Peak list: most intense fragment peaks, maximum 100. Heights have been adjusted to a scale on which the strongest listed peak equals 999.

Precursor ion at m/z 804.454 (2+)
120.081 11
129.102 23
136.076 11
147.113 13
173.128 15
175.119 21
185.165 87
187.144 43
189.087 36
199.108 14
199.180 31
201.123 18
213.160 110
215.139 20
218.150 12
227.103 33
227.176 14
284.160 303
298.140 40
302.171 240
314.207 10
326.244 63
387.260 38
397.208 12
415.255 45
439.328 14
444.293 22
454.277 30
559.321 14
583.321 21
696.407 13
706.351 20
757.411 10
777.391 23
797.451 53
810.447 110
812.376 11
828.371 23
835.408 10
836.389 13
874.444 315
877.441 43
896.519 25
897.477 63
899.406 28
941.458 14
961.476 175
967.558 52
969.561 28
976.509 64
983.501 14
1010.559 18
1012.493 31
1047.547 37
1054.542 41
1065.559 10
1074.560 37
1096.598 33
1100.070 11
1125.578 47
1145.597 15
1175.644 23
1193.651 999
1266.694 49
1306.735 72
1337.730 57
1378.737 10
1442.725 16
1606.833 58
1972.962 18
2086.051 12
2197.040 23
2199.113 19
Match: TSIIPEAVTLEHVAK
Estimated confidence: confident
Mods: none
Molecular formula: C72H122N18O23
Explained intensity: 55%
Backbone bonds with an ion: 12 of 14
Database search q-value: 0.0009
Measured neutral mass: 1606.893 Da
Residues whose order the peaks leave open: T1-S2, H12-V13
Fragment assignments:
147.113 → y1
218.150 → y2
454.277 → y4
583.321 → y5
696.407 → y6
797.451 → y7
896.519 → y8
967.558 → y9
1096.598 → y10
1193.651 → y11
1306.735 → y12
189.087 → b2
302.171 → b3
415.255 → b4
129.102 → y1-H2O
201.123 → y2-NH3
1175.644 → y11-H2O
284.160 → b3-H2O
387.260 → a4
187.144 → internal TL-CO
199.108 → internal PE-CO
199.180 → internal II-CO
215.139 → internal TL
227.103 → internal PE
227.176 → internal II
298.140 → internal PEA
314.207 → internal SII
397.208 → internal PEAV

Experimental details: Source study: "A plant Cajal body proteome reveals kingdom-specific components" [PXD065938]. Sample organism: Nicotiana benthamiana. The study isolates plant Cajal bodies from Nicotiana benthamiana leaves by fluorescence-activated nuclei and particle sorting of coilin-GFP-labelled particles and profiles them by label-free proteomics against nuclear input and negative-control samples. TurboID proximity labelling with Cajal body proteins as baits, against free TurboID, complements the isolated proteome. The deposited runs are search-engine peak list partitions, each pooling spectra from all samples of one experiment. Proteolysis: trypsin. Fragment peaks have been charge-reduced to 1+ wherever their charge could be determined.